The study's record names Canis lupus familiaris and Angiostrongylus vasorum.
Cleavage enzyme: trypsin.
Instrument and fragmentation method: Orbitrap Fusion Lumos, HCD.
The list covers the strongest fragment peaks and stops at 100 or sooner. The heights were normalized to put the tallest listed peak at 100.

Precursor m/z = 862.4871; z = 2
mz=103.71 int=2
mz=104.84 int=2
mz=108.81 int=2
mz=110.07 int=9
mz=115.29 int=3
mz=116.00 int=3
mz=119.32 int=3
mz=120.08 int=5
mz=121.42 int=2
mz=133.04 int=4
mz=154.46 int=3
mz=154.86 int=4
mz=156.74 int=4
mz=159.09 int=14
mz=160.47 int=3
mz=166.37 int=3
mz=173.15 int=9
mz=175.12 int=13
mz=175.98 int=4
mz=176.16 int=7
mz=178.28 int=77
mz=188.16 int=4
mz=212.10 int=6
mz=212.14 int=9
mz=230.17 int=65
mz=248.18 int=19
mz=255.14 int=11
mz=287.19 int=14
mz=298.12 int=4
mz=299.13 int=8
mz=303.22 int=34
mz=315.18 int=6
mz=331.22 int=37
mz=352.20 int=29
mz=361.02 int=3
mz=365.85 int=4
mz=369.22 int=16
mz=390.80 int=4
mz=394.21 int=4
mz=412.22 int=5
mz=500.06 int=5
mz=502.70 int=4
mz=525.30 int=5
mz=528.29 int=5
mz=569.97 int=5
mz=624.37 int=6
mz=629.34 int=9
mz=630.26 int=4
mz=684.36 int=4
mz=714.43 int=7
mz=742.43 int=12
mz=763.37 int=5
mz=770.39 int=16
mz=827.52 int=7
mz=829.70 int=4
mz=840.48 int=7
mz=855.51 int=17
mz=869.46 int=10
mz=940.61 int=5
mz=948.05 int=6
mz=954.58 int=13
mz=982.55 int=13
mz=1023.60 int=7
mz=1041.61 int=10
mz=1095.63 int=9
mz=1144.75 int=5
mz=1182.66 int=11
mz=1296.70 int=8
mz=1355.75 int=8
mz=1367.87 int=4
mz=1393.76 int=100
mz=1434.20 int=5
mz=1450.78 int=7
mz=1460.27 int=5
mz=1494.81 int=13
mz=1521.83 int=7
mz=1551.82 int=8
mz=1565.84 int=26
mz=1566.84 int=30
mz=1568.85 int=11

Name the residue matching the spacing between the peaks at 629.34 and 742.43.
The observed gap, 113.09, agrees with the residue mass of leucine or isoleucine (L/I), 113.08.

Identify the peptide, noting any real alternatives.
(tmt)-TPNSLLVSWQPPR
Chance of being right: 0.99
Next best: -

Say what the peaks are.
159.09,W immonium
175.12,y1+
212.10,int PN
230.17,tag ion
255.14,y2-NH3+
299.13,int PNS
303.22,a1+
331.22,b1+
352.20,y3-NH3+
369.22,y3+
412.22,int PNSL
525.30,int PNSLL
624.37,int PNSLLV
629.34,b4+
714.43,a5+
742.43,b5+
770.39,y6+
827.52,a6+
855.51,b6+
869.46,y7+
954.58,b7+
982.55,y8+
1023.60,b8-H2O+
1041.61,b8+
1095.63,y9+
1182.66,y10+
1296.70,y11+
1355.75,b10+
1393.76,y12+